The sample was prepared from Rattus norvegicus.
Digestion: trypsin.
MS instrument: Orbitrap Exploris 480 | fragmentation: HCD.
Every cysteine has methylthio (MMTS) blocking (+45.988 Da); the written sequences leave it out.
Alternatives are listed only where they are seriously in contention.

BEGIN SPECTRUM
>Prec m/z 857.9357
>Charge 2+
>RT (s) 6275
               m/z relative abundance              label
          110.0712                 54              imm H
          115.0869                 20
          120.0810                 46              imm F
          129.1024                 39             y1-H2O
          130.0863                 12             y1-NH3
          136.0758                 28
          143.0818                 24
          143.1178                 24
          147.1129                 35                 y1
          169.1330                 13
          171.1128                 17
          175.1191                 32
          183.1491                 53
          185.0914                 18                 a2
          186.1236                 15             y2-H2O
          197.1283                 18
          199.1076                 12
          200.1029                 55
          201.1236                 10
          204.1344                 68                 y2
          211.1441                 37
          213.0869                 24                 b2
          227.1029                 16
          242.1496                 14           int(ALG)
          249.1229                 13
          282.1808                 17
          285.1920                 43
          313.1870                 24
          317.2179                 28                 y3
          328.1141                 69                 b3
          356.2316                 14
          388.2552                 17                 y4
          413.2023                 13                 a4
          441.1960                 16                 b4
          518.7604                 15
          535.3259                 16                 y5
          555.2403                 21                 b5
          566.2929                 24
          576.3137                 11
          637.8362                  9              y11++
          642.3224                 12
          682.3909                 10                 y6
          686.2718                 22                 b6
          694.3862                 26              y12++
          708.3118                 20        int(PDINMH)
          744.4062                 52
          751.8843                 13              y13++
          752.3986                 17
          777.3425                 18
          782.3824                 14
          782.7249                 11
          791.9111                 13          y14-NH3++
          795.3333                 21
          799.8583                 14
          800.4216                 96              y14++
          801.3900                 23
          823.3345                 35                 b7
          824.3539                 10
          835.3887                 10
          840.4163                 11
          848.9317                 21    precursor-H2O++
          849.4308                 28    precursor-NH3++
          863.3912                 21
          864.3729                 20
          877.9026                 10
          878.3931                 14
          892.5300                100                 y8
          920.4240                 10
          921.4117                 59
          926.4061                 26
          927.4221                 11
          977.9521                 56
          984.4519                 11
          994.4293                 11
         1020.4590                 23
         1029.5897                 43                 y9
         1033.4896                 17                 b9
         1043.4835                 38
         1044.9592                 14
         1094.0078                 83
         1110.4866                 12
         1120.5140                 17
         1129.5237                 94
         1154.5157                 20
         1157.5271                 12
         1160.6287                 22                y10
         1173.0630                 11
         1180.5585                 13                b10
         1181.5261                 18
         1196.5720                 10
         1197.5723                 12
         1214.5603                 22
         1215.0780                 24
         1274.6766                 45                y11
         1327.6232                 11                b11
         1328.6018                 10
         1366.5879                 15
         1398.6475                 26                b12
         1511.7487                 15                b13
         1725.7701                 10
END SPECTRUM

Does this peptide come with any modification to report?
No modifications to list.

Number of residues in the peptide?
A total of 15 residues.

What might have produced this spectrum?
DPDINMHPLFFALGK [very high]

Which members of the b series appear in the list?
b2, b3, b4, b5, b6, b7, b9, b10, b11, b12 and b13.

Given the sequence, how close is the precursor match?
The theoretical value, m/z 857.9347, yields a relative error of +1.2 ppm.